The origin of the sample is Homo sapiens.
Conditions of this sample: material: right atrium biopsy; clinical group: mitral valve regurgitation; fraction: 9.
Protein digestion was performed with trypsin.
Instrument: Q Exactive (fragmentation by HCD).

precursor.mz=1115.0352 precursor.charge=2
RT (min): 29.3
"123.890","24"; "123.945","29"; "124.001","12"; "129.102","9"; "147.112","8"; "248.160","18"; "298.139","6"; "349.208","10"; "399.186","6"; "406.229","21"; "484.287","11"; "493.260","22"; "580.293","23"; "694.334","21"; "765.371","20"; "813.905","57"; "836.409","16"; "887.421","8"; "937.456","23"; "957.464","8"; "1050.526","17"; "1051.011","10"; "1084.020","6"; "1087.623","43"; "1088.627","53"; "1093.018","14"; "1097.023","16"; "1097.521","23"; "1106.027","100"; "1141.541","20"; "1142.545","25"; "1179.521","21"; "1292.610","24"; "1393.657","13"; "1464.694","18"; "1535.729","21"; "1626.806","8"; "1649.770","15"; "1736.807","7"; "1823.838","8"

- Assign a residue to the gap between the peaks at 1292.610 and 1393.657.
  Observed difference: 101.047. Matching residue: threonine (T). Residue mass: 101.048.

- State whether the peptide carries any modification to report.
  No, there is none to report.

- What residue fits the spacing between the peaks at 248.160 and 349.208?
  Observed difference: 101.048. Matching residue: threonine (T). Residue mass: 101.048.

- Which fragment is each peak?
  129.10: y1-18; 147.11: y1; 248.16: y2; 298.14: b3-18; 349.21: y3; 399.19: b4-18; 406.23: y4; 493.26: y5; 580.29: y6; 694.33: y7; 765.37: y8; 813.91: y16^2; 836.41: y9; 887.42: b9; 937.46: y10; 957.46: y19^2; 1106.03: precursor-18^2; 1179.52: b11; 1292.61: b12; 1393.66: b13; 1464.69: b14; 1535.73: b15; 1626.81: y16; 1649.77: b16; 1736.81: b17; 1823.84: b18

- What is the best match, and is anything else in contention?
  ESVTADAGRYEITAANSSGTTK
Estimated probability: 0.99
Runners-up: n/a

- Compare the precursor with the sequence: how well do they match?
  Referenced to the computed m/z of 1115.0351, the error is +0.1 ppm.

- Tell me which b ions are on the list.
  b9, b11, b12, b13, b14, b15, b16, b17 and b18.

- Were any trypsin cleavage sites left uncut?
  Cleavage did not occur after R9; the total is 1.